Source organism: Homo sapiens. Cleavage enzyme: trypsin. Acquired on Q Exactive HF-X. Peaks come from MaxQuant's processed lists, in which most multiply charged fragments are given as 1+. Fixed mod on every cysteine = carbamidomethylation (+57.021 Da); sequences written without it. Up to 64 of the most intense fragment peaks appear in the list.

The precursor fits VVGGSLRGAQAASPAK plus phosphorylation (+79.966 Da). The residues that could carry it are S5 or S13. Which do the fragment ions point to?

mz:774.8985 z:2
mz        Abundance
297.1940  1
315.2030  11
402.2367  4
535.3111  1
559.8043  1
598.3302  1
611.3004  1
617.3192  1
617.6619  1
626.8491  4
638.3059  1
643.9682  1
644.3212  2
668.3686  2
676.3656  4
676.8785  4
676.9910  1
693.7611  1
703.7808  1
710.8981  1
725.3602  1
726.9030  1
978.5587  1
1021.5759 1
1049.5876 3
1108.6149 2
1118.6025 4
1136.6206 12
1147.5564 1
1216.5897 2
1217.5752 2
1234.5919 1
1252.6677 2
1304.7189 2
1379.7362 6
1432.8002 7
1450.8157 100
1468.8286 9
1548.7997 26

It sits on S5: VVGGS[Phospho]LRGAQAASPAK. Looking at y4 at 402.2367, y11++ at 535.3111 and b12 at 1147.5564, the match is with S5, not with S13.

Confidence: confident, 99%
Fragment ions:
- 297.1940: y3-H2O
- 315.2030: y3
- 402.2367: y4
- 535.3111: y11++
- 598.3302: y13-H3PO4++
- 626.8491: y14-H3PO4++
- 638.3059: y13-H2O++
- 676.3656: y15-H3PO4++
- 725.3602: y15++
- 978.5587: b11-H3PO4
- 1049.5876: b12-H3PO4
- 1136.6206: b13-H3PO4
- 1147.5564: b12
- 1216.5897: b13-H2O
- 1217.5752: b13-NH3
- 1234.5919: b13
- 1252.6677: y14-H3PO4
- 1304.7189: b15-H3PO4